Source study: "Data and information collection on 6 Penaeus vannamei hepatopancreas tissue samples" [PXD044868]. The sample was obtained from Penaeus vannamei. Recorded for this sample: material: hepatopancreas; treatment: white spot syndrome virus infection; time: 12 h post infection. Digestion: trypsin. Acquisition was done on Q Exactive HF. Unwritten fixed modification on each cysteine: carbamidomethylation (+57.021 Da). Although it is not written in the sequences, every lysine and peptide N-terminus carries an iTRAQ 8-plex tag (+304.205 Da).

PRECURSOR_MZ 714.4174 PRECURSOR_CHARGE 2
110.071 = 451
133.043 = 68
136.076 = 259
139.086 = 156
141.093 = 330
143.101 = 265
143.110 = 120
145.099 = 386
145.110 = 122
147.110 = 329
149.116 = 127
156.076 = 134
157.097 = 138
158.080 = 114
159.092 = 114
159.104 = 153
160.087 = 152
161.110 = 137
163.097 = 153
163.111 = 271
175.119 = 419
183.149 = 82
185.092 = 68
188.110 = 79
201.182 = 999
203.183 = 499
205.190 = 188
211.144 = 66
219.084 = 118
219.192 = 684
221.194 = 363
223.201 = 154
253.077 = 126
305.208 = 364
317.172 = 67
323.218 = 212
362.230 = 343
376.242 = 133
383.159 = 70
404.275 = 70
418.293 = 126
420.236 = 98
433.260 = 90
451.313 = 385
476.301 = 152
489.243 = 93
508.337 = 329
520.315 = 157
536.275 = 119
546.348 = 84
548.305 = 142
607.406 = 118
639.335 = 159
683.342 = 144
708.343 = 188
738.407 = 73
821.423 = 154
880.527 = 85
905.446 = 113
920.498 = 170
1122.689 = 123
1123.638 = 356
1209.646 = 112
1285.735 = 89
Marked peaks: y1 451.31 | b1 362.23 | y2 508.34 | b3 708.34 | b5 920.50 | a2 520.32 | b4 821.42 | b2 548.31 | y3 607.41 | immonium W 159.09 | y5 880.53 | immonium C(cam) 133.04
Candidate peptides: {"GWCIVGK": "98%"}
PTMs: only the fixed ones; Molecular formula: C51[13C]14H106N16[15N]2O15S; Theoretical neutral mass: 1426.8216 Da; Organism: Penaeus vannamei; Residues whose order the peaks leave open: none